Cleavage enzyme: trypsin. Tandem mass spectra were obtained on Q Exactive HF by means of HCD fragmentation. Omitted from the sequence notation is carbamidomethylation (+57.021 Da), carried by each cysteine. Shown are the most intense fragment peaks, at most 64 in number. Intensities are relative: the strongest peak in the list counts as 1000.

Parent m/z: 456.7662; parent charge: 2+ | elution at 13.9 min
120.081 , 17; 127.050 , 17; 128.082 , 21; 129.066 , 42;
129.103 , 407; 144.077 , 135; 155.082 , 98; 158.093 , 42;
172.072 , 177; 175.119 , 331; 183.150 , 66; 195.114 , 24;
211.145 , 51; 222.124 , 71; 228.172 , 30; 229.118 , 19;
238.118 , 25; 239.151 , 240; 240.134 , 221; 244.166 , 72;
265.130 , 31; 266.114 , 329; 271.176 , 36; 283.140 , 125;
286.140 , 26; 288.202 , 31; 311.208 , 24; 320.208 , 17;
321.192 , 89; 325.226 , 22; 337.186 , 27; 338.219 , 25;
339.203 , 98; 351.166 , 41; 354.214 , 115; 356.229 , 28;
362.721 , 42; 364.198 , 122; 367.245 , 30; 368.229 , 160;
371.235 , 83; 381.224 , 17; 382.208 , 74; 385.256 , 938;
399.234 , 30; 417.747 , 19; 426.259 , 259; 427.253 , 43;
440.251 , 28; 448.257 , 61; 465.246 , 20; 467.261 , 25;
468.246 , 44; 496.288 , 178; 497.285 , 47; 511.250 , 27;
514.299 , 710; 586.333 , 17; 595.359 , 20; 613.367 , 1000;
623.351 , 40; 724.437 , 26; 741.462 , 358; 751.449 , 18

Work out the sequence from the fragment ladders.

The precursor appears at m/z 456.7662 with charge 2+; its neutral mass is 911.518 Da.

From a start of water plus a proton (19.018), the y ions read from the C-terminal end:
y1 175.119: +156.101 = R
y2 288.202: +113.083 = L/I
y3 385.256: +97.054 = P
y4 514.299: +129.043 = E
y5 613.367: +99.068 = V
y6 741.462: +128.095 = K
MH+ minus the last y ion: 171.06 = a gap that fits G + N (order open)

Reading from the N-terminal end, the b series starts at a proton (1.007):
b 172.072: +171.065 = a gap that fits G + N (order open)
b 399.234: +227.162 = a gap that fits K + V (order open)

Putting the steps together: <171.065>KVEPLR. This is not a full sequence. Read L as L or I.

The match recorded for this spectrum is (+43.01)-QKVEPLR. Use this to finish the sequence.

Gap 171.065 -> (+43.01)-Q (171.064)
Calculated mass 911.519 Da; observed 911.518 Da.

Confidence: 0.90
Peak annotations:
175.119: y1
288.202: y2
385.256: y3
514.299: y4
613.367: y5
741.462: y6
371.235: y6^2+
172.072: b1
399.234: b3
158.093: y1-NH3
271.176: y2-NH3
367.245: y3-H2O
368.229: y3-NH3
496.288: y4-H2O
595.359: y5-H2O
724.437: y6-NH3
362.721: y6-NH3^2+
283.140: b2-NH3
381.224: b3-H2O
382.208: b3-NH3
511.250: b4-NH3
144.077: a1
448.257: precursor-NH3^2+
183.150: internal PL-CO
211.145: internal PL
228.172: internal KV
229.118: internal VE